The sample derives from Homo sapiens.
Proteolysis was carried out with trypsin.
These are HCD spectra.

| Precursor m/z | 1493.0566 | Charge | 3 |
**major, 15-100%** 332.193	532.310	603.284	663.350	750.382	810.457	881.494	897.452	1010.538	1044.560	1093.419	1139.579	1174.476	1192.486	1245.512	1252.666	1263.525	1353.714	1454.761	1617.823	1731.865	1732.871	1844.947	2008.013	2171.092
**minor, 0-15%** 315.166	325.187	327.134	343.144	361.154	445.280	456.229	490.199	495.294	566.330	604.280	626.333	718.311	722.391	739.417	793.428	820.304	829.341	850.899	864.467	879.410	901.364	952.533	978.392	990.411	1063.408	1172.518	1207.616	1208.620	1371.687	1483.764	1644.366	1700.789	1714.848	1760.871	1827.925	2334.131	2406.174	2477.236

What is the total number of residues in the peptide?
Number of residues: 39.

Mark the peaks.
{"y3": 332.193, "y4": 445.280, "y5": 532.310, "y6": 663.350, "y7": 750.382, "y8": 897.452, "y9": 1010.538, "y10": 1139.579, "y11": 1252.666, "y12": 1353.714, "y13": 1454.761, "y14": 1617.823, "y15": 1731.865, "y16": 1844.947, "y17": 2008.013, "y18": 2171.092, "y19": 2334.131, "b3": 361.154, "b5": 603.284, "b6": 718.311, "b8": 978.392, "b9": 1093.419, "b10": 1192.486, "b11": 1263.525, "b15": 1700.789, "y3-17": 315.166, "y15-17": 1714.848, "y16-17": 1827.925, "b3-18": 343.144, "b4-18": 456.229, "b7-18": 829.341, "b10-18": 1174.476, "b11-18": 1245.512, "internal PLN": 325.187, "internal YY": 327.134, "internal YYY": 490.199, "internal PLNLG": 495.294, "internal PLNLGM": 626.333, "y15 M+1": 1732.871}

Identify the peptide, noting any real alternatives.
- C[Carbamidomethyl]ISIEDEMDVAPLNLGMIAAYYYINYTTIELFSMSLNAK [99%]

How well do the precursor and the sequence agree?
Against the calculated m/z of 1493.0503, the error is +4.3 ppm.

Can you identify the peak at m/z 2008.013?
You are looking at y17 at m/z 2008.013, which corresponds to the last 17 residues (YINYTTIELFSMSLNAK), charge 1+.